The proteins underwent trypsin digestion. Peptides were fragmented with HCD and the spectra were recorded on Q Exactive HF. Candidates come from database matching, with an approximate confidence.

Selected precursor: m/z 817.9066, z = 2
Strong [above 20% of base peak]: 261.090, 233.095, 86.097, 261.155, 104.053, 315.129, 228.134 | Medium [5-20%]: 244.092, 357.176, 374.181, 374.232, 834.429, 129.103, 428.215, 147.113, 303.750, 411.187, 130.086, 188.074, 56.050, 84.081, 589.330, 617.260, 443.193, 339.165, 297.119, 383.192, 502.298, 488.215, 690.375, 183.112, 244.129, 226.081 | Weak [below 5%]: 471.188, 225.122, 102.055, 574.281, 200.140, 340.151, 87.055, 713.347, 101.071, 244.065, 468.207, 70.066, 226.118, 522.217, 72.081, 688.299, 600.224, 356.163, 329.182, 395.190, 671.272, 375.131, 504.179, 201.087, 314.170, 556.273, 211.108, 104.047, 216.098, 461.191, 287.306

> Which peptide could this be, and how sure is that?
1. MELNEALGSTSQINK	almost certain

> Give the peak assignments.
mz,ion
84.081,Imm-K-NH3
86.097,Imm-L/I
87.055,Imm-N
101.071,Imm-Q
102.055,Imm-E
104.053,Imm-M
129.103,y1-H2O
130.086,y1-NH3
147.113,y1
200.140,internal LN-CO
201.087,internal EA
216.098,internal SQ
226.081,internal NE-H2O
228.134,internal LN
233.095,a2
244.092,internal NE
244.129,y2-NH3
261.090,b2
261.155,y2
297.119,internal NEA-H2O
314.170,internal EAL
315.129,internal NEA
329.182,internal SQI
339.165,internal ELN-H2O
356.163,b3-H2O
357.176,internal ELN
428.215,internal LNEA
471.188,b4-NH3
488.215,b4
502.298,y4
589.330,y5
617.260,b5
671.272,b6-NH3
688.299,b6
690.375,y6
834.429,y8